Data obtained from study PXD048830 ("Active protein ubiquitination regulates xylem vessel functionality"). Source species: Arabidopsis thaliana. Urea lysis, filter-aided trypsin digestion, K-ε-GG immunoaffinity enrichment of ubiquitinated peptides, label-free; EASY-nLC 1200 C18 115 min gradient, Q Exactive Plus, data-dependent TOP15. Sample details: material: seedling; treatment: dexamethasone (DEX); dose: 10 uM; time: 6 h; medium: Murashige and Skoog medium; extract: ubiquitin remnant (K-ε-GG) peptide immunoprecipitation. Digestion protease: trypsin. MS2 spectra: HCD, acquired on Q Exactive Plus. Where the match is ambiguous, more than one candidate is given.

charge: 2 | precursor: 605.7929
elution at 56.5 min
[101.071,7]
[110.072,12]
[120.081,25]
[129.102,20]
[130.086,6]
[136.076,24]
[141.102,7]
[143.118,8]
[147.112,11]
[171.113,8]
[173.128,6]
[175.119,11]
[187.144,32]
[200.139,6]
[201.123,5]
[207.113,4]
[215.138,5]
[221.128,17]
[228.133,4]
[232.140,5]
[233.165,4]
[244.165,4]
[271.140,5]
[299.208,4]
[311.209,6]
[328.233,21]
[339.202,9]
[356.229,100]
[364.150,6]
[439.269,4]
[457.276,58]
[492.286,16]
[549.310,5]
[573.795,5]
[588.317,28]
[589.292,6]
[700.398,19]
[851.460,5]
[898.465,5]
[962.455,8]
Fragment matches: 175.12 y1 +R | 700.40 y6 | 962.46 y8 +DM(+15.99) | 364.15 b3 +TFD | 898.47 y8-CH4SO | 221.13 a2 | 573.80 precursor-CH4SO 2+ | 120.08 F immonium
Likeliest peptide: TFDM(+15.99)PDSLIR
Match confidence: highly likely
Modifications: oxidation on M4 | Monoisotopic mass: 1209.5700 Da | Mass error: +1.1 ppm | Share of listed intensity explained: 18% | Backbone bonds with an ion: 4 of 9 | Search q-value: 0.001 | Precursor neutral mass: 1209.571 Da | Order not fixed by the main ion series: T1-F2, P5-I9